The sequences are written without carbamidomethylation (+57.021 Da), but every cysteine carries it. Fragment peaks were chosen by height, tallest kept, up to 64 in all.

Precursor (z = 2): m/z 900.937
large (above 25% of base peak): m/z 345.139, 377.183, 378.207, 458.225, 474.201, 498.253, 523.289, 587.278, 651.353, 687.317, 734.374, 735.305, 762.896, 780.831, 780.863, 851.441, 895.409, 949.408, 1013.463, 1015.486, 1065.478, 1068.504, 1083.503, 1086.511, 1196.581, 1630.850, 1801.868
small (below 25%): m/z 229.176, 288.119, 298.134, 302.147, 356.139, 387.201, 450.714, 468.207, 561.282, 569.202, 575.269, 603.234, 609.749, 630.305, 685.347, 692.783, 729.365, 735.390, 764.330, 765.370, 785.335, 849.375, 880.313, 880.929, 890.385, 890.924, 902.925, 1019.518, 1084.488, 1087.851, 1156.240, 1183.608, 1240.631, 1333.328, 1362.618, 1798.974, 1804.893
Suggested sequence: EQSLFLSTDEGATFQK [probable]
PTMs: none | Elemental formula: C79H121N19O29 | Intensity explained: 28% | Cleavages seen: 7 of 15 | Taxon: Mus musculus | Observed mass: 1799.859 Da | Order not shown by the fragments: E1-S3, S7-T8, D9-E10, G11-A12, T13-K16
Annotation: y4 = 523.29; y6 = 651.35; y8 = 895.41; y10 = 1083.50; y11 = 1196.58; b3 = 345.14; b4 = 458.23; y10-H2O = 1065.48; b5-H2O = 587.28; b13-NH3 = 1362.62; TFQ internal = 377.18

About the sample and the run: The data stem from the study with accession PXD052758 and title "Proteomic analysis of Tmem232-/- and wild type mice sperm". Sampled organism(s): Mus musculus. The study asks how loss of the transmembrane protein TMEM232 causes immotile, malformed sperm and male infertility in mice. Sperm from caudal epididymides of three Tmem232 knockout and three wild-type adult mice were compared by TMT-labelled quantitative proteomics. The sample: material: sperm from caudal epididymis; time: 8 weeks old; multiplexed genotypes: Tmem232 knockout and wild type. enzyme=trypsin. The instrument was timsTOF Pro. Note that fragments of known charge are reported as if singly charged.